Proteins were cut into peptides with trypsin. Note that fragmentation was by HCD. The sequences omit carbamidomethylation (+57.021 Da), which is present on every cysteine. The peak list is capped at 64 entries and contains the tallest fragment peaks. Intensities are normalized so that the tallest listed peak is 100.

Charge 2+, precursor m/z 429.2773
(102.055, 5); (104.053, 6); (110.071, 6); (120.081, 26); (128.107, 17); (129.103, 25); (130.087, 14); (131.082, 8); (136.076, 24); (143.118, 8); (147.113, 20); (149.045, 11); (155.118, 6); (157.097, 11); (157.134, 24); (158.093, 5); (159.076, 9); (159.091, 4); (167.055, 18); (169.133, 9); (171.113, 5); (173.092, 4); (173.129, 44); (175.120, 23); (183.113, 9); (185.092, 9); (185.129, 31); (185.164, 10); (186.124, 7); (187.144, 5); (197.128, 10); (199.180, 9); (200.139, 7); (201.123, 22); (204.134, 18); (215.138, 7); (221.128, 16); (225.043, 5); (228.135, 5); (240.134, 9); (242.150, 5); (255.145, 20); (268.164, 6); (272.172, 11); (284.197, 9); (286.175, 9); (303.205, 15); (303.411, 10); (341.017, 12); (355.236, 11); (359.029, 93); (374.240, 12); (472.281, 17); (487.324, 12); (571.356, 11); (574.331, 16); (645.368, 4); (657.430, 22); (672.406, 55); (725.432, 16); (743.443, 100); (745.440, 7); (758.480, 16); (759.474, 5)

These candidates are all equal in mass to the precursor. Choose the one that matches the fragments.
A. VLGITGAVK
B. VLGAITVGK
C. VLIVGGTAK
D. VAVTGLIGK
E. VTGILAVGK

Option E: VTGILAVGK. Matched b and y ions stand at 3 for A, 4 for B, 2 for C, 5 for D and 8 for E.

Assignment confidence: confident
Peak annotations:
- y1-H2O, 129.103
- y1-NH3, 130.087
- y1, 147.113
- a2, 173.129
- b2-H2O, 183.113
- y2-H2O, 186.124
- b2, 201.123
- y2, 204.134
- internal-AVG, 228.135
- b3-H2O, 240.134
- internal-GIL, 284.197
- y3-NH3, 286.175
- y3, 303.205
- internal-GILA, 355.236
- y4, 374.240
- y5, 487.324
- y7, 657.430
- y8, 758.480